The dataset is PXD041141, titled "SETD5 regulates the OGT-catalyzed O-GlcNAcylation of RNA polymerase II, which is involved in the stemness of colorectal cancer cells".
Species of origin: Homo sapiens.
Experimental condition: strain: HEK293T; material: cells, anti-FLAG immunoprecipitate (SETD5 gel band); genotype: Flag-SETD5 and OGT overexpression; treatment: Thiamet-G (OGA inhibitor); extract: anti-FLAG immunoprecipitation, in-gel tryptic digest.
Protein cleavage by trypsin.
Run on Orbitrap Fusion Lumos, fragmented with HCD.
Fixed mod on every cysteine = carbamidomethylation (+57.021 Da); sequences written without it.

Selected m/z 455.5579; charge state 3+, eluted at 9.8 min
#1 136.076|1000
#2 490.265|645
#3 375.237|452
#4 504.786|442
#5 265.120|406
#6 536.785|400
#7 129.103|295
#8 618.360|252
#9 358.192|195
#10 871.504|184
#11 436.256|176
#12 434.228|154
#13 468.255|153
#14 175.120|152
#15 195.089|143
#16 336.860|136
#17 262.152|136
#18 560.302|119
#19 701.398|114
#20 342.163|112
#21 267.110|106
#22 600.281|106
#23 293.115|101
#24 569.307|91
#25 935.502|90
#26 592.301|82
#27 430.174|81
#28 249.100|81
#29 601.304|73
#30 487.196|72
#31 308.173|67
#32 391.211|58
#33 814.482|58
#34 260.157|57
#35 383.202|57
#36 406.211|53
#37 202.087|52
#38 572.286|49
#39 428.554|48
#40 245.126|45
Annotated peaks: y1 +R (175.120), y2 +S (262.152), y3 +L (375.237), y4 +D (490.265), y5 +K (618.360), y6^2 +M[Oxidation] (383.202), y8 +GL (935.502), y8^2 (468.255), y9^2 +H (536.785), y9^3 (358.192), y10^2 +E (601.304), b2 +YE (293.115), b3 +H (430.174), b4 +G (487.196), b5 +L (600.281), y2-NH3 (245.126), y6-CH4SO (701.398), y7-CH4SO (814.482), y8-CH4SO (871.504), y8-CH4SO^2 (436.256), y9-CH4SO^2 (504.786), y10-CH4SO^2 (569.307), y10-H2O^2 (592.301), a2 (265.120), a5 (572.286), p-CH4SO^3 (434.228), internal HG (195.089), internal EH-H2O (249.100), internal EH (267.110), internal HGL (308.173), immonium Y (136.076)
Suggested sequence: YEHGLM[Oxidation]KDLSR (confident, 99%)
Elemental formula: C58H93N17O19S
Backbone bonds with an ion: 10 of 10
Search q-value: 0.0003
Protein match: Histone-lysine N-methyltransferase SETD5 (SETD5, Q9C0A6)
Protein positions: 1029-1039
Taxon: Homo sapiens
Neutral mass: 1363.652 Da